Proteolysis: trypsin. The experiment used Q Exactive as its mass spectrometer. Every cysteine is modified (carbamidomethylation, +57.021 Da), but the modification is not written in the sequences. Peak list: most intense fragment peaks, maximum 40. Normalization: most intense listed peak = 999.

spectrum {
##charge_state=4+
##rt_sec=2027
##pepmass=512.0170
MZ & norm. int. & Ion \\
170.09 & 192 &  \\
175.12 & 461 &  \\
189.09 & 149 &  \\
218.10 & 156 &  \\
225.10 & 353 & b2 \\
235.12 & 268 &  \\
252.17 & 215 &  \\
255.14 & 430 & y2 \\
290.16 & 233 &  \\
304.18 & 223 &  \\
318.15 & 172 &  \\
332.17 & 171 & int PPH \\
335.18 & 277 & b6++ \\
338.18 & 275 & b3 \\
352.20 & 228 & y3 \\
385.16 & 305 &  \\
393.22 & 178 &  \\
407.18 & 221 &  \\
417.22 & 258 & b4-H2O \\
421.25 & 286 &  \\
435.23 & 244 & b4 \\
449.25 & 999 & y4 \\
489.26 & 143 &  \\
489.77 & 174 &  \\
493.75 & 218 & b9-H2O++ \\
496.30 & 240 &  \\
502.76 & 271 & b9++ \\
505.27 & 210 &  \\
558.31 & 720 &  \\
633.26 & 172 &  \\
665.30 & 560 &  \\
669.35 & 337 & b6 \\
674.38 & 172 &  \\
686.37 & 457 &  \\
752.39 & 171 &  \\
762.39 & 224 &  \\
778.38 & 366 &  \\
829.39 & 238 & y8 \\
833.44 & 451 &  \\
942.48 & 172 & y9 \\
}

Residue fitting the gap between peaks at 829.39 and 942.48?
The observed gap, 113.09, agrees with the residue mass of leucine or isoleucine (L/I), 113.08.

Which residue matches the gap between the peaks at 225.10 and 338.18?
Between the peaks lies a gap of 113.08, matching leucine or isoleucine (L/I), for which the residue mass is 113.08.

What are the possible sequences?
HSLPPHPTHVLGEGHPPHV
Confidence: 0.99

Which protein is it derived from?
Alpha-2-HS-glycoprotein 1 (ahsg1, A0A1S3KKE9), residues 377 to 395.

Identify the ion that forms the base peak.
The ion observed at m/z 449.25 is y4. It represents the last 4 residues (PPHV), charge 1+.